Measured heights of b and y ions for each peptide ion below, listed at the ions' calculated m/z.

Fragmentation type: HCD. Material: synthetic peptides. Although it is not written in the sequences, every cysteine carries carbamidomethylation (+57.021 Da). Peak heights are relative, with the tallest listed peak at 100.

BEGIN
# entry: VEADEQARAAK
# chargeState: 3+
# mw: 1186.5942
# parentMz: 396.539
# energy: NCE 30
         m/z    intensità assegnazione
======================================
     147.113           25           y1
     218.150           17           y2
     229.118           27           b2
     387.217           22        y7 2+
     444.730           40        y8 2+
     480.249          100        y9 2+
     516.325           28           y5
     544.770           41       y10 2+
     644.384           31           y6
     773.426           28           y7
     888.453           24           y8
END

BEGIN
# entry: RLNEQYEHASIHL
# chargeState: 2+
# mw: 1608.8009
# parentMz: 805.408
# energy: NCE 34
         m/z    intensità assegnazione
======================================
     269.161          100           y2
     270.192            2           b2
     382.245            7           y3
     384.235            1           b3
     469.277            9           y4
     513.278            9           b4
     535.754           56        b8 2+
     540.314            5           y5
     571.273           41        b9 2+
     614.789           67       b10 2+
     641.337            7           b5
     671.331            7       b11 2+
     677.373            5           y6
     739.860           13       b12 2+
     804.400            8           b6
     806.416            2           y7
     933.442           40           b7
    1070.501           15           b8
    1097.537            2           y9
    1141.538           12           b9
    1228.571           23          b10
    1341.655           33          b11
END

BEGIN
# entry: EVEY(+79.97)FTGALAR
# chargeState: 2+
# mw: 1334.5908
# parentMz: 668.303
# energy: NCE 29
         m/z    intensità assegnazione
======================================
     175.119           17           y1
     229.118           22           b2
     246.156           38           y2
     358.161            5           b3
     359.240           48           y3
     430.277           18           y4
     487.299           96           y5
     554.247           38        y9 2+
     588.346           97           y6
     601.191            7           b4
     603.781            8       y10 2+
     735.415          100           y7
     978.444           78           y8
    1107.487           50           y9
END

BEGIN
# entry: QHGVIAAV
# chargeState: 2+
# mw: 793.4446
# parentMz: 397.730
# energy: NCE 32
         m/z    intensità assegnazione
======================================
     118.086          100           y1
     189.123           52           y2
     266.125           26           b2
     323.146           33           b3
     422.215           34           b4
     535.299           33           b5
     606.336           49           b6
     677.373           14           b7
END